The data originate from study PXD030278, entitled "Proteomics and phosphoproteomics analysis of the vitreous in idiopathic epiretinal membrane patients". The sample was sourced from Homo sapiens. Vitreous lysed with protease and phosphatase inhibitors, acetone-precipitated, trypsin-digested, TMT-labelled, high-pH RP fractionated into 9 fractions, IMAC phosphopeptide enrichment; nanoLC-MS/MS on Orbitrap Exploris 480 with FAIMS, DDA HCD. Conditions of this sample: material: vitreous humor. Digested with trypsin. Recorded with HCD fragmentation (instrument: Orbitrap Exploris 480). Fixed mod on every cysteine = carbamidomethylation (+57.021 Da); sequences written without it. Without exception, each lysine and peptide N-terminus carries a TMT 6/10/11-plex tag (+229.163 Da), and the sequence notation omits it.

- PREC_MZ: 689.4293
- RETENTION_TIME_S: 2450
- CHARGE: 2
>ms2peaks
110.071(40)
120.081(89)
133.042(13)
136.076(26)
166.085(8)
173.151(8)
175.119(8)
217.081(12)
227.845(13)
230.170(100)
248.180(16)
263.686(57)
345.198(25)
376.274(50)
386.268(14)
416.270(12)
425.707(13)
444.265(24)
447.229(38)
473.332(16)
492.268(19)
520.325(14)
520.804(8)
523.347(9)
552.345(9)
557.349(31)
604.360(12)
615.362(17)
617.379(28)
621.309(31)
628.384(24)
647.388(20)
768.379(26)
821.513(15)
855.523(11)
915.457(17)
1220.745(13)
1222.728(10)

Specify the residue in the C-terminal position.
K = lysine.

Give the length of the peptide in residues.
The peptide has 8 residues.

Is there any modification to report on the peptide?
No, none to report.

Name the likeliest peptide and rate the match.
DVIALNFK
Confidence: secure, 98%
Competing matches: none

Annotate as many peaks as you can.
376.27 (y1); 523.35 (y2); 821.51 (y5); 345.20 (b1); 444.27 (b2); 557.35 (b3); 628.38 (b4); 855.52 (b6); 416.27 (a2); 120.08 (imm. F); 230.17 (cleaved tag)

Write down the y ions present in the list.
y1, y2 and y5.